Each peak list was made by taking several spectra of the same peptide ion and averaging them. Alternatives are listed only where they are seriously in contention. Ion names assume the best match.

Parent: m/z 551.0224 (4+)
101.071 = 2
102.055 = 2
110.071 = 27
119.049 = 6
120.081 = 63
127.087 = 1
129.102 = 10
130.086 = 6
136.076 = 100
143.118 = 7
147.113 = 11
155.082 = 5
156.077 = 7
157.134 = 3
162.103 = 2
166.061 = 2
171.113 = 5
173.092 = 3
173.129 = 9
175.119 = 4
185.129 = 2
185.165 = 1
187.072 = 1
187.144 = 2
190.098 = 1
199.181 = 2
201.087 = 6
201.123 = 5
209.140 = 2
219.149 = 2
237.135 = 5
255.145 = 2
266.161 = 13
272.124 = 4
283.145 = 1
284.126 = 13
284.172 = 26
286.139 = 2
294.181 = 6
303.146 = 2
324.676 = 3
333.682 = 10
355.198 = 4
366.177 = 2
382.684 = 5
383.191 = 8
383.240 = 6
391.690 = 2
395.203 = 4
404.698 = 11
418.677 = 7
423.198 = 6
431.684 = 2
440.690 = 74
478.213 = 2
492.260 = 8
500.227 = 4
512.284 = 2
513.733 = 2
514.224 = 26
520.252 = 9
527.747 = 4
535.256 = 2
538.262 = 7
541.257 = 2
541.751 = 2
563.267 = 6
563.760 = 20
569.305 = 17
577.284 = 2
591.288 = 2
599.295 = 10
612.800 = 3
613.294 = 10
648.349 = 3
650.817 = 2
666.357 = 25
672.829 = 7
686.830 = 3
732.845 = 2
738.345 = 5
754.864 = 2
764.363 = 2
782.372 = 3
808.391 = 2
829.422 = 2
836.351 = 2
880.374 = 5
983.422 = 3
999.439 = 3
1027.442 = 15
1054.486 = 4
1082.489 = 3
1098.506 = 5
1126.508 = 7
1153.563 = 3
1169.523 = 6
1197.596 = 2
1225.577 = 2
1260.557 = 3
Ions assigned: 147.113: y1, 284.172: y2, 383.240: y3, 512.284: y4, 569.305: y5, 666.357: y6, 333.682: y6^2, 829.422: y7, 201.123: b2, 880.374: b8, 1027.442: b9, 1126.508: b10, 1225.577: b11, 129.102: y1-H2O, 130.086: y1-NH3, 266.161: y2-H2O, 648.349: y6-H2O, 324.676: y6-H2O^2, 173.129: a2, 1197.596: a11, 127.087: internal-PG-CO, 155.082: internal-PG, 187.072: internal-GE, 209.140: internal-VH-CO, 237.135: internal-VH, 284.126: internal-PGE, 286.139: internal-GEV, 366.177: internal-EVH, 383.191: internal-PGEV, 423.198: internal-GEVH, 520.252: internal-PGEVH, 102.055: imm E, 110.071: imm H, 120.081: imm F, 136.076: imm Y
Best hit: TVILNEGDFVVFYPGEVHK plus a potassium ion in place of a proton (+37.956 Da), site not determined
Est. probability: 99%
Protein: Toxin-antitoxin biofilm protein TabA (tabA, P0AF96)
Protein positions: 111-129

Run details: Species: Escherichia coli. The technique used to fragment the peptides was HCD.